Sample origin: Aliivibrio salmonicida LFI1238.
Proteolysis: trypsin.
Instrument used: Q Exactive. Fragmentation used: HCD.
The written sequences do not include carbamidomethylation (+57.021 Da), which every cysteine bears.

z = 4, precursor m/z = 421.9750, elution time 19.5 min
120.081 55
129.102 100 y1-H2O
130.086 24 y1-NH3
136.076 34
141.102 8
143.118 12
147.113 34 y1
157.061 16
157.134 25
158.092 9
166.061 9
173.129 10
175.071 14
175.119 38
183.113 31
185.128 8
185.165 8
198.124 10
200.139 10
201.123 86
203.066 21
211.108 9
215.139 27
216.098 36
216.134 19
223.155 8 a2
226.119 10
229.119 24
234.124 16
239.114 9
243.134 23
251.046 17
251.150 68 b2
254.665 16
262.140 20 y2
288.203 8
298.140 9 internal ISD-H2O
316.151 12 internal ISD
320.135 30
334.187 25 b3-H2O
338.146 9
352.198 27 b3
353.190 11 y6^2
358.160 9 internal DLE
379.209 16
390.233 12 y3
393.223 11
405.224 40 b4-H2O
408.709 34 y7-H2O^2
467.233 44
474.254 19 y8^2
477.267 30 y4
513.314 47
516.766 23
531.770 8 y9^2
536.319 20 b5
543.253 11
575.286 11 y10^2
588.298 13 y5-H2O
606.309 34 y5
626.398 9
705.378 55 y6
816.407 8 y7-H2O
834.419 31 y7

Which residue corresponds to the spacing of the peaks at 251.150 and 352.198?
The two peaks differ by 101.048; this matches threonine (T), residue mass 101.048.

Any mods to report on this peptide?
No reportable modification.

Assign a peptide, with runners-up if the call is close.
LHTAISDLEVESKDK [99%]

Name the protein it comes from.
Valine--tRNA ligase (valS, B6EMT0), residues 179 to 193.

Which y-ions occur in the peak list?
y1, y2, y3, y4, y5, y6, y7, y8, y9 and y10.

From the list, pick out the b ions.
b2, b3 and b5.

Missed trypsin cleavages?
The number of missed sites is 1: after K13.